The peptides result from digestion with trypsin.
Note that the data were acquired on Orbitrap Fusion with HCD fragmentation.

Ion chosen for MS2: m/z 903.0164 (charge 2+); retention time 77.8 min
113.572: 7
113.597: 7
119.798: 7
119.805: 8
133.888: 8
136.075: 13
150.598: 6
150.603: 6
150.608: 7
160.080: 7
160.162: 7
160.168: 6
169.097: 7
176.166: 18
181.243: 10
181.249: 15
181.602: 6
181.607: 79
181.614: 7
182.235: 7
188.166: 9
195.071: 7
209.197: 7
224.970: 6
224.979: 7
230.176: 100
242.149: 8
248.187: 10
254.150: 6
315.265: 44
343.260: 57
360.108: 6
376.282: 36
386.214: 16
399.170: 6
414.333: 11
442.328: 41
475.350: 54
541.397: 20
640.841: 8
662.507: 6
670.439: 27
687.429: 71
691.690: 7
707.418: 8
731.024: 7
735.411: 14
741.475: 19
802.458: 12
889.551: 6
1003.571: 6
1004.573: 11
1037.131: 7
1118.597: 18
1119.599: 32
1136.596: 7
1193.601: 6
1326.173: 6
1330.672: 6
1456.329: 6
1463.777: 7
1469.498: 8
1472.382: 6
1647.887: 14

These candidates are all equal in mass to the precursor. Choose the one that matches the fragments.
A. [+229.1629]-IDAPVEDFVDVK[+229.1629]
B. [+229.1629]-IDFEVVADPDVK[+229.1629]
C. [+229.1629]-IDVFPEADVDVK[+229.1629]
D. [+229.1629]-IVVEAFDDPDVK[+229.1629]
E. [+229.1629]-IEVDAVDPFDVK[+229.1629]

Choice D, [+229.1629]-IVVEAFDDPDVK[+229.1629]. Count of matched b and y ions: 4 for A, 8 for B, 4 for C, 12 for D and 4 for E.

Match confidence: 99%
Peak annotations: 315.265 a1 | 343.260 b1 | 376.282 y1 | 414.333 a2 | 442.328 b2 | 475.350 y2 | 541.397 b3 | 670.439 b4 | 687.429 y4 | 741.475 b5 | 802.458 y5 | 1003.571 b7 | 1118.597 b8 | 1330.672 b10